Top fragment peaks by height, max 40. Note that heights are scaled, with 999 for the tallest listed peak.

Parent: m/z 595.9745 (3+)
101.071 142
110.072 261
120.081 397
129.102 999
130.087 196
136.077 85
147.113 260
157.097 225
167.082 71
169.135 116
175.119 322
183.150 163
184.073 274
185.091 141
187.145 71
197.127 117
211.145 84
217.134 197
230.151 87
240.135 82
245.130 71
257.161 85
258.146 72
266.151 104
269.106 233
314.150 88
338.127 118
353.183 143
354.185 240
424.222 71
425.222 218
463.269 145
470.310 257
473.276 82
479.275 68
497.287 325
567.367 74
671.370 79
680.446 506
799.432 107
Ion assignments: 175.12: y1 | 470.31: y4 | 680.45: y6 | 269.11: b2 | 257.16: y2-NH3 | 338.13: b3-H3PO4 | 110.07: imm(H)
Top hit: MHS(ph)PVSSATKPIPVVR
ID confidence: 75%
Runners-up: MHSPVSSAT(ph)KPIPVVR (5%)
Precursor neutral mass: 1784.902 Da

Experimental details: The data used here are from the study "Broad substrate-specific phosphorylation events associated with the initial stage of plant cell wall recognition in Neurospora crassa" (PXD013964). The sample derives from Neurospora crassa. Experimental condition: strain: FGSC 2489; genotype: wild type; medium: Vogel's salts, pre-grown on 2% sucrose; treatment: D-galacturonic acid + L-rhamnose; dose: 1 mM each; time: 2 minute; extract: IMAC phosphopeptide enrichment. The protein sample was treated with trypsin for digestion. Spectrometer: Q Exactive.